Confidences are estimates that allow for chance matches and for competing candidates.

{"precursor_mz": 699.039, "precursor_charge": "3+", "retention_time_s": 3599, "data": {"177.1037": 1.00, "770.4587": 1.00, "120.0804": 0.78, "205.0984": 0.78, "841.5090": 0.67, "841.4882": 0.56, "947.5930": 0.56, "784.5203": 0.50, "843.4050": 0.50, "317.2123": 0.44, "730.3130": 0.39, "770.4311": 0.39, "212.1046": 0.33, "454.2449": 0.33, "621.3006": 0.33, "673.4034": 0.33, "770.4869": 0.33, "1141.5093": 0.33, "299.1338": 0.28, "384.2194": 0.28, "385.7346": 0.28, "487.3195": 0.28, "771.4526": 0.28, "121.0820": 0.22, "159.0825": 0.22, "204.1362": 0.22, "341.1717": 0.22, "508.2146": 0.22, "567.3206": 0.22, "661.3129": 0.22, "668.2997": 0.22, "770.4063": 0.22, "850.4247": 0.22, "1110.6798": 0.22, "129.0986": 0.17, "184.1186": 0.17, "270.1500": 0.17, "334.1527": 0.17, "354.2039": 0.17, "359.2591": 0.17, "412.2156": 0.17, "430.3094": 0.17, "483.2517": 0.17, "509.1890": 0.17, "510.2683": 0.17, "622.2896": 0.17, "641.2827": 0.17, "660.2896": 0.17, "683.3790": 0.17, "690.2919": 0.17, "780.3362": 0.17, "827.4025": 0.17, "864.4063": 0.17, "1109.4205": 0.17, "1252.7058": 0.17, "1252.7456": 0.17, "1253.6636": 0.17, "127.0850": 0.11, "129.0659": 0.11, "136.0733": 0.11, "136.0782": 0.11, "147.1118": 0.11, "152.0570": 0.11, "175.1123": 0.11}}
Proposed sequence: GFEAGGPNIPSNIAPWGIIGK - 99%
Modified residues: none | Bonds covered: 12 of 20 | Precursor neutral mass: 2094.095 Da
Identified fragments: 120.0804 = imm F; 129.0659 = int. AG; 147.1118 = y1; 177.1037 = a2; 204.1362 = y2; 205.0984 = b2; 212.1046 = int. PN; 299.1338 = int. PSN; 317.2123 = y3; 385.7346 = y7++; 430.3094 = y4; 454.2449 = int. PWGI; 487.3195 = y5; 673.4034 = y6; 730.3130 = b8; 770.4587 = y7; 841.4882 = y8; 843.4050 = b9; 1141.5093 = b12; 1252.7058 = y12

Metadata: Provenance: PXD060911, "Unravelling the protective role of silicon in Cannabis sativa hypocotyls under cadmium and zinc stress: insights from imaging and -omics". The origin of the sample is Cannabis sativa. The study asks how cadmium and zinc stress affect bast fibre formation in young hemp hypocotyls, and whether silicon protects against them. Plants were grown as control, silicon alone, cadmium, cadmium plus silicon, zinc, and zinc plus silicon, with 4 biological replicates each. Hypocotyl cell wall proteins were extracted in fractions and analysed by proteomics alongside microscopy. Experimental condition: material: hypocotyl; treatment: cadmium + silicon. Proteolysis: trypsin. Fragmentation was carried out by CID, with TripleTOF 6600 as the instrument.